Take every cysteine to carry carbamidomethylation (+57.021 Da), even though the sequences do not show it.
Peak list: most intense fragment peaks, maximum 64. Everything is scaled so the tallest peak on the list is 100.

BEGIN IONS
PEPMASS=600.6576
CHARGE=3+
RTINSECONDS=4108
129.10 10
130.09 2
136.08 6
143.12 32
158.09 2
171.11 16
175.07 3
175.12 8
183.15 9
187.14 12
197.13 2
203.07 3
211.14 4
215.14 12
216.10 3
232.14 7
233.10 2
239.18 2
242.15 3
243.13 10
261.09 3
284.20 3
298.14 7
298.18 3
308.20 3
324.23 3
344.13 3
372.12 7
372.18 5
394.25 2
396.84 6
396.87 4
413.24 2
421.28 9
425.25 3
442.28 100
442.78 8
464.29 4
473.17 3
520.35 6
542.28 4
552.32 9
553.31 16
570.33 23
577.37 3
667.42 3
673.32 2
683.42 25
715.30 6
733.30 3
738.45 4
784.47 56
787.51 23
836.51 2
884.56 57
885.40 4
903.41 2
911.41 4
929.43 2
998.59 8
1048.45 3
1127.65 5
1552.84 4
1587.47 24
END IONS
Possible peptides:
1. AVLEEMETITLQPIGR (99%)
Explained intensity: 61%
Bond coverage: 13 of 15
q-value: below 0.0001
Residues whose order the peaks leave open: A1-V2, P13-I14
Assignments: 143.12 is a2, 158.09 is y1-NH3, 171.11 is b2, 175.12 is y1, 183.15 is int(PI-CO), 187.14 is int(TI-CO), 197.13 is int(TI-H2O), 211.14 is int(PI), 215.14 is int(TI), 232.14 is y2, 233.10 is int(EM-CO), 242.15 is int(LQ), 243.13 is int(LE), 261.09 is int(EM), 284.20 is b3, 372.18 is int(LEE), 413.24 is b4, 425.25 is y4-NH3, 442.28 is y4, 542.28 is b5, 553.31 is y5-NH3, 570.33 is y5, 673.32 is b6, 683.42 is y6, 784.47 is y7, 885.40 is b8-H2O, 903.41 is b8, 998.59 is y9, 1127.65 is y10
Probably mixed in: DSIPPLIVFAK, 2+, precursor 600.36. Ions: 203.07 is b2, 464.29 is y4, 577.37 is y5, 787.51 is y7, 884.56 is y8

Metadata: Organism(s): Schistosoma mansoni. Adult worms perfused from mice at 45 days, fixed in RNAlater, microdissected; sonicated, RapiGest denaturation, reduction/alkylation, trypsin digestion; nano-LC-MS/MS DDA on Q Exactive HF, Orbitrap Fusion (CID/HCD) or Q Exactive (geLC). Sample conditions: material: esophageal fragment; time: adult, 45 days after mouse infection. The protease here was trypsin.